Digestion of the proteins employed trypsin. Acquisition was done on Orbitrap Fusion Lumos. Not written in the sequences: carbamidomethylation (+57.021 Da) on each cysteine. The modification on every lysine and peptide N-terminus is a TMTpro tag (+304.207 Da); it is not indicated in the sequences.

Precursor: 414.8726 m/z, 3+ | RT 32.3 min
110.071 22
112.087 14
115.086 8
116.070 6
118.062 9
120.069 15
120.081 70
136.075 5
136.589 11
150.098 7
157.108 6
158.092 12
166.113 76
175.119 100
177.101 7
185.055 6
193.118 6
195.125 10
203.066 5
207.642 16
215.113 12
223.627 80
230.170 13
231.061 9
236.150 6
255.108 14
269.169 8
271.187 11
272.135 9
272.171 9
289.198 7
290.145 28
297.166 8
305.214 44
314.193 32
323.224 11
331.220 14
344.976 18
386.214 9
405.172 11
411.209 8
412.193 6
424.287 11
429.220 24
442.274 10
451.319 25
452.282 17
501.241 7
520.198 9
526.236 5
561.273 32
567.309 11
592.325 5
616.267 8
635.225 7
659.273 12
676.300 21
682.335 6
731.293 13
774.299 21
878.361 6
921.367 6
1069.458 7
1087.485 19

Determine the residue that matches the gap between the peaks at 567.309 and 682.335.
Here the gap is 115.026, a match for aspartate (D) with its residue mass of 115.027.

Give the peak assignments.
imm R-NH3 at 112.087, imm F at 120.081, y1-H2O at 157.108, y1-NH3 at 158.092, y2^2+ at 166.113, y1 at 175.119, DD-CO internal at 203.066, y3-NH3^2+ at 215.113, y3^2+ at 223.627, DD internal at 231.061, y4-H2O^2+ at 272.135, cleaved tag at 305.214, y2-NH3 at 314.193, y2 at 331.220, a1 at 424.287, y3-NH3 at 429.220, b1 at 452.282, b6-NH3^2+ at 526.236, y4 at 561.273, b2 at 567.309, y5-NH3 at 659.273, y5 at 676.300, b3 at 682.335, y6-NH3 at 774.299

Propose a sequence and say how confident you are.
{"FDDDDRR": "high, 99%"}

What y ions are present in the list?
y1, y2, y3, y4 and y5.

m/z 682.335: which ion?
The signal at m/z 682.335 corresponds to b3, namely the first 3 residues (FDD), charge 1+.